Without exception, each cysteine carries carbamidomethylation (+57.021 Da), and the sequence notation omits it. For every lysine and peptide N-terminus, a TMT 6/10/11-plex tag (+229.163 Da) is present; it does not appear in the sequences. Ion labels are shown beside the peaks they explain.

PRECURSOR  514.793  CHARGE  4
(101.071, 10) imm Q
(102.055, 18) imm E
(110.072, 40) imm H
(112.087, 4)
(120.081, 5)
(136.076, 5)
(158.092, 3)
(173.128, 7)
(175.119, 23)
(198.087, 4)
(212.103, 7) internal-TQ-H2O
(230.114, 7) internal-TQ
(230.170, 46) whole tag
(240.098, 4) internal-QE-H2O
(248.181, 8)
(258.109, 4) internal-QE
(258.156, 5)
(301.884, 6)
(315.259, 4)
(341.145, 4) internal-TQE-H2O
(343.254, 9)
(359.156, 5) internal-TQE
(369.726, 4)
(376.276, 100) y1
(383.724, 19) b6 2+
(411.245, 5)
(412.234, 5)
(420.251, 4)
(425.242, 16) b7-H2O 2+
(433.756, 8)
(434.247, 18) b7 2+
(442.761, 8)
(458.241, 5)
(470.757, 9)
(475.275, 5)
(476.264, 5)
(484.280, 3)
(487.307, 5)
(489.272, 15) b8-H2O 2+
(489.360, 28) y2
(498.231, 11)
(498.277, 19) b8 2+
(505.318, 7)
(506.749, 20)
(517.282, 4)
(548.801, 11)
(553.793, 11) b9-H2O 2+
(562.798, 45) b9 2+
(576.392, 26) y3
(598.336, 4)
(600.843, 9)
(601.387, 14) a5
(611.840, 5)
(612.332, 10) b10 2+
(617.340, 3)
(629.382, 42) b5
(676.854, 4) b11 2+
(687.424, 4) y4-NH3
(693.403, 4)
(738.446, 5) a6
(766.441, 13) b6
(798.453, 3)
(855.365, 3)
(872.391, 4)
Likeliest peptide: ATGGLHTQEVEQSLK (very high, 99%)
Elemental formula: C83[13C]8H152N22[15N]2O29; Calculated mass: 2055.1366 Da; Share of listed intensity explained: 69%; Bonds covered: 10 of 14; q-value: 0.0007; Observed mass: 2055.143 Da; Order not shown by the fragments: A1-L5

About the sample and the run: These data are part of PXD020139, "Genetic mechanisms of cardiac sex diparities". Taxon: Mus musculus. Digested with trypsin. Instrument used: Q Exactive HF. Fragmentation used: HCD.